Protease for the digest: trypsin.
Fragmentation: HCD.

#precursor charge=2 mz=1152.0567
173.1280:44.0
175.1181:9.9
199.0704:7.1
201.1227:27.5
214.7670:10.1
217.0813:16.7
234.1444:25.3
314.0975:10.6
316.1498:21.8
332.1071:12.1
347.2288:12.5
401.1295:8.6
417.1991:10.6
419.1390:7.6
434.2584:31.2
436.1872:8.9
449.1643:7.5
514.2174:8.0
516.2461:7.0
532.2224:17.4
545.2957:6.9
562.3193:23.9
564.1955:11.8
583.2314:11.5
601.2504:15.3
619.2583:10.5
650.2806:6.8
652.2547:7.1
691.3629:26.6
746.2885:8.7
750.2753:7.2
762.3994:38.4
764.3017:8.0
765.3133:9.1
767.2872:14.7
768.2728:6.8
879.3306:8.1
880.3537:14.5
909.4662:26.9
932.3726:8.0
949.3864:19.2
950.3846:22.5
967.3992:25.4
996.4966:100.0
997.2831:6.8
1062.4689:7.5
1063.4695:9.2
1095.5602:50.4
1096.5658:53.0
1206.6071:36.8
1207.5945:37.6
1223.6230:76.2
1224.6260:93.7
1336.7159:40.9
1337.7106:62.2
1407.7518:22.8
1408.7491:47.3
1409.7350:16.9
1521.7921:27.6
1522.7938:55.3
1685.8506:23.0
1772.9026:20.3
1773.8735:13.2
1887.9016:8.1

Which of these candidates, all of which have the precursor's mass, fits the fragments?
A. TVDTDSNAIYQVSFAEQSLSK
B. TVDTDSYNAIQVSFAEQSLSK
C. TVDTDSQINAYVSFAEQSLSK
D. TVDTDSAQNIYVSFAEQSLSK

B

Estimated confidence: firm
Fragment ions:
- 173.1280: a2
- 199.0704: internal DT-H2O
- 201.1227: b2
- 217.0813: internal DT
- 234.1444: y2
- 314.0975: internal DTD-H2O
- 316.1498: b3
- 332.1071: internal DTD
- 347.2288: y3
- 417.1991: b4
- 419.1390: internal DTDS
- 434.2584: y4
- 514.2174: b5-H2O
- 532.2224: b5
- 545.2957: y5-NH3
- 562.3193: y5
- 601.2504: b6-H2O
- 619.2583: b6
- 691.3629: y6
- 762.3994: y7
- 764.3017: b7-H2O
- 879.3306: b8-NH3
- 909.4662: y8
- 949.3864: b9-H2O
- 950.3846: b9-NH3
- 967.3992: b9
- 996.4966: y9
- 1062.4689: b10-H2O
- 1063.4695: b10-NH3
- 1095.5602: y10
- 1096.5658: y10 13C
- 1206.6071: y11-NH3
- 1223.6230: y11
- 1224.6260: y11 13C
- 1336.7159: y12
- 1337.7106: y12 13C
- 1407.7518: y13
- 1521.7921: y14